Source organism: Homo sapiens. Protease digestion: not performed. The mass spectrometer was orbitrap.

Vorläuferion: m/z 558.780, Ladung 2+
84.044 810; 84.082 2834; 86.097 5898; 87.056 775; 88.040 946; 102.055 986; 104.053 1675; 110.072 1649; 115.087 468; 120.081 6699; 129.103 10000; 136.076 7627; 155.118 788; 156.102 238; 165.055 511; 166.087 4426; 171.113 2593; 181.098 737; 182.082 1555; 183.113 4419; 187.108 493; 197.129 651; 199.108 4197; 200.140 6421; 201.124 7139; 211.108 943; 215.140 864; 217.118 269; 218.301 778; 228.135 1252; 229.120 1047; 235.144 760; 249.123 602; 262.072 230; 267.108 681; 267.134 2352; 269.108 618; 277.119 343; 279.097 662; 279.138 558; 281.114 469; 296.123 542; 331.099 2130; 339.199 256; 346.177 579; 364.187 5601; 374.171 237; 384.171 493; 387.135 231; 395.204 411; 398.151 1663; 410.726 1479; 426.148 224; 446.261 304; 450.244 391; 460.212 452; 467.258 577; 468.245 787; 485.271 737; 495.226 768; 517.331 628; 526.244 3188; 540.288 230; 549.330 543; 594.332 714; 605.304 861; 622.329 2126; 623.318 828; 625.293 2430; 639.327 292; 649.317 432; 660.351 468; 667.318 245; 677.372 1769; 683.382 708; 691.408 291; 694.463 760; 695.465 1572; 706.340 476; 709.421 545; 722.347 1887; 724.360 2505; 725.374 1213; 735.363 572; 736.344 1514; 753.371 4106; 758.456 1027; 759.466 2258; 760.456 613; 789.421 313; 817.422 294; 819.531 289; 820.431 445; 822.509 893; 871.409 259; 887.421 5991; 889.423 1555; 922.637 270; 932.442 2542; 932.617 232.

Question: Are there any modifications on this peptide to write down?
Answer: Negative.

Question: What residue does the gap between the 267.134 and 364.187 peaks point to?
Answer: The spacing of 97.053 matches proline (P), whose residue mass is 97.053.

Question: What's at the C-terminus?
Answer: F (phenylalanine).

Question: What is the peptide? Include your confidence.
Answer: NLKEHMPTF
How sure: 99%

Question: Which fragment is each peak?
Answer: 166.087 = y1; 267.134 = y2; 364.187 = y3; 495.226 = y4; 889.423 = y7; 228.135 = b2; 485.271 = b4; 622.329 = b5; 753.371 = b6; 249.123 = y2-18; 346.177 = y3-18; 871.409 = y7-18; 211.108 = b2-17; 339.199 = b3-17; 467.258 = b4-18; 468.245 = b4-17; 605.304 = b5-17; 735.363 = b6-18; 736.344 = b6-17; 87.056 = a1; 200.140 = a2; 594.332 = a5; 725.374 = a6; 395.204 = internal-KEH; 398.151 = internal-EHM; 526.244 = internal-KEHM; 84.044 = immonium E-18; 84.082 = immonium K-17; 86.097 = immonium L/I; 102.055 = immonium E; 104.053 = immonium M; 110.072 = immonium H; 120.081 = immonium F

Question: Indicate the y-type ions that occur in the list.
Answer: y1, y2, y3, y4 and y7.

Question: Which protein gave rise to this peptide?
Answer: SAM and SH3 domain-containing protein 1 (SASH1, O94885), residues 646 to 654.

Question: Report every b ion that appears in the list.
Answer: b2, b4, b5 and b6.